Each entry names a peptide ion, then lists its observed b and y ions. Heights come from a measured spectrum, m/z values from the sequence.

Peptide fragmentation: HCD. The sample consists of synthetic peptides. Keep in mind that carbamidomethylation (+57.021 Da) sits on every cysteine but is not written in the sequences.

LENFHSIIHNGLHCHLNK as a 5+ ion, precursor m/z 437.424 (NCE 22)
{147.113, 56} y1,
{243.134, 59} b2,
{261.156, 15} y2,
{336.168, 24} y5²⁺,
{485.926, 17} y12³⁺,
{489.751, 64} y8²⁺,
{514.937, 73} y13³⁺,
{546.772, 100} y9²⁺,
{560.623, 27} y14³⁺,
{609.646, 43} y15³⁺,
{615.301, 54} y10²⁺

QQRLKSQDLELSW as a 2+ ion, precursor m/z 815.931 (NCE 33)
{205.097, 79} y1,
{257.124, 8} b2,
{292.129, 100} y2,
{371.222, 5} b6²⁺,
{405.213, 8} y3,
{413.226, 20} b3,
{435.251, 11} b7²⁺,
{492.765, 39} b8²⁺,
{526.310, 37} b4,
{549.307, 16} b9²⁺,
{613.828, 44} b10²⁺,
{654.405, 42} b5,
{670.370, 31} b11²⁺,
{713.886, 16} b12²⁺,
{741.437, 19} b6,
{869.495, 14} b7,
{984.522, 56} b8,
{1097.606, 22} b9,
{1226.649, 46} b10,
{1339.733, 16} b11,
{1426.765, 5} b12

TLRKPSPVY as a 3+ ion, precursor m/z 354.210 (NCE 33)
{182.081, 100} y1,
{215.139, 9} b2,
{281.150, 1} y2,
{298.698, 12} b5²⁺,
{342.214, 20} b6²⁺,
{371.240, 24} b3,
{390.740, 14} b7²⁺,
{440.274, 4} b8²⁺,
{499.335, 17} b4,
{596.388, 5} b5,
{683.420, 15} b6

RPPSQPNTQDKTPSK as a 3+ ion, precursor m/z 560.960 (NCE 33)
{147.113, 14} y1,
{234.145, 13} y2,
{254.161, 14} b2,
{331.198, 20} y3,
{432.245, 12} y4,
{438.246, 11} b4,
{439.728, 13} b8²⁺,
{558.288, 15} y10²⁺,
{560.340, 11} y5,
{566.305, 100} b5,
{777.400, 21} b7,
{803.426, 12} y7,
{904.473, 13} y8